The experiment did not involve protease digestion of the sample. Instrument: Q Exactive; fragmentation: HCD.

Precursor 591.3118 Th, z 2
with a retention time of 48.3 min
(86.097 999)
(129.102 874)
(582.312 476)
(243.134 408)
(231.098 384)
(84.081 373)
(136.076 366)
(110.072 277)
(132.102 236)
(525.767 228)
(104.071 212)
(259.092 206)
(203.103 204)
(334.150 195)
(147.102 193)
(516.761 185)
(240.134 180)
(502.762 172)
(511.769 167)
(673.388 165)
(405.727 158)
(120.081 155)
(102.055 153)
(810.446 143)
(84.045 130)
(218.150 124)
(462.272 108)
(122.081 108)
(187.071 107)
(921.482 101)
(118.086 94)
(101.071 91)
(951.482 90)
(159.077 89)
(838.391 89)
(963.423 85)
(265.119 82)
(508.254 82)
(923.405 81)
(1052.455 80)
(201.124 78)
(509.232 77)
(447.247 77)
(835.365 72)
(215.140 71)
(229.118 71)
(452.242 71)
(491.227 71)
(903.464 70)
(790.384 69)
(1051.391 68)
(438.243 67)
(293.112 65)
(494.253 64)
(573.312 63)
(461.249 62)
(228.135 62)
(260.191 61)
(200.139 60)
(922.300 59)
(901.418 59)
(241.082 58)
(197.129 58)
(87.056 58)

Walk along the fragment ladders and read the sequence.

The precursor m/z of 591.3118 at charge 2+ translates to a neutral mass of 1180.609 Da.

y series, reading in from the C-terminus, initial value water plus a proton (19.018):
y1 132.102: +113.084 = L/I
y(n) 673.388: +541.286 = a stretch of undetermined residues
y(n) 810.446: +137.058 = H
Delta mass, final y ion to intact peptide (MH+): 371.17 = a stretch of undetermined residues

From the N-terminus, the b series, with one proton (1.007) as its origin:
b2 259.092: +258.085 = a gap consistent with E + E
b4 509.232: +250.140 = a gap, perhaps H + L/I
b(n) 921.482: +412.250 = a stretch of undetermined residues
MH+ less water exceeds the last b ion by 242.12, corresponding to a gap, perhaps E + L/I, or K + N

Between the cleavages of b 259.092 and y 810.446, by the precursor mass: 113.09 = L/I
Between the cleavages of b 921.482 and y 132.102, by the precursor mass: 129.04 = E

These steps get as far as <258.085>LH<412.250>EL, leaving the gaps open. L is written for L/I.

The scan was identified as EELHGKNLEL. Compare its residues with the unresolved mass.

258.085 Da is EE, whose residues add up to 258.085.
412.250 Da is GKNL, whose residues add up to 412.243.
Total: 1180.609 Da calculated, 1180.609 Da from the precursor.

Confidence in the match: 99%
Peaks accounted for: L/I immonium 86.10, p-H2O(2+) 582.31, y2-H2O 243.13, a2 231.10, K-NH3 immonium 84.08, H immonium 110.07, y1 132.10, b9(2+) 525.77, b2 259.09, b9-H2O(2+) 516.76, y6 673.39, y7(2+) 405.73, a1 102.06, y7 810.45, E-H2O immonium 84.05, y8(2+) 462.27, b8 921.48, b4 509.23, b8-H2O(2+) 452.24, b4-H2O 491.23, b8-H2O 903.46, b7-H2O 790.38, b8(2+) 461.25, NL internal 228.14, NL-CO internal 200.14, b2-H2O 241.08, N immonium 87.06